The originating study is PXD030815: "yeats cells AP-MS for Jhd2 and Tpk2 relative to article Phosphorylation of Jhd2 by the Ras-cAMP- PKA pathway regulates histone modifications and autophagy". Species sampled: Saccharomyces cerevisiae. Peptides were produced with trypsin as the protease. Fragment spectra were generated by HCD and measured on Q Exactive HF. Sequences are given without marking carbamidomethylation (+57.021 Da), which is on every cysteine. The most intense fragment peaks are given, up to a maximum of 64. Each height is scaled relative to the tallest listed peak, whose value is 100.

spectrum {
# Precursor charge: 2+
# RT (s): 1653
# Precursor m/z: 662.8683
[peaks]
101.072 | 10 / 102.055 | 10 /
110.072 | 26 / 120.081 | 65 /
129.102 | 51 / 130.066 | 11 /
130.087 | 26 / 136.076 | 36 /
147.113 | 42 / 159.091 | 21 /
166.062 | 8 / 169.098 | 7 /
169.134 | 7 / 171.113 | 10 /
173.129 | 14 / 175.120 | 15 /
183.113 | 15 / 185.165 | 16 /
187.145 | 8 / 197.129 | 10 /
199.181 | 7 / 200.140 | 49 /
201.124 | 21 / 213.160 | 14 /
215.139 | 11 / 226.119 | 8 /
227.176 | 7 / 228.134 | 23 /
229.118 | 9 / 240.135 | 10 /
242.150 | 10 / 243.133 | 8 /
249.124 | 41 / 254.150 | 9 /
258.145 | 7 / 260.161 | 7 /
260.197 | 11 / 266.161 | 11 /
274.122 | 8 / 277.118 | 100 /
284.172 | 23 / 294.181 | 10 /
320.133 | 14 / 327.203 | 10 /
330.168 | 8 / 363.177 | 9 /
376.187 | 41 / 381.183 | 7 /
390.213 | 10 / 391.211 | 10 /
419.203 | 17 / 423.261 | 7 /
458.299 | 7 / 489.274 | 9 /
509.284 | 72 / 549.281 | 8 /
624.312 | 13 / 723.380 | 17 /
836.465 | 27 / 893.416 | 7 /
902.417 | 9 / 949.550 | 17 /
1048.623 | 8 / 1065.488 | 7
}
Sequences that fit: {"FEVILVDPQHK": "99%"}
Modifications: none
Elemental formula: C62H97N15O17
Calculated mass: 1323.7187 Da
Share of listed intensity explained: 61%
Bond coverage: 8 of 10
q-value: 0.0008
Neutral mass: 1323.722 Da
Cleavage: one end was not made by the enzyme
What each peak is:
277.118: b(2)
509.284: y(4)
120.081: F immonium
129.102: y(1)-H2O
147.113: y(1)
376.187: b(3)
249.124: a(2)
836.465: y(7)
110.072: H immonium
130.087: y(1)-NH3
284.172: y(2)
201.124: internal EV-CO
949.550: y(8)
723.380: y(6)
185.165: internal VI-CO
213.160: internal VI
624.312: y(5)
266.161: y(2)-H2O
101.072: Q immonium
102.055: E immonium
363.177: internal PQH
489.274: b(4)
229.118: internal EV
226.119: internal PQ
1048.623: y(9)
199.181: internal IL-CO
227.176: internal IL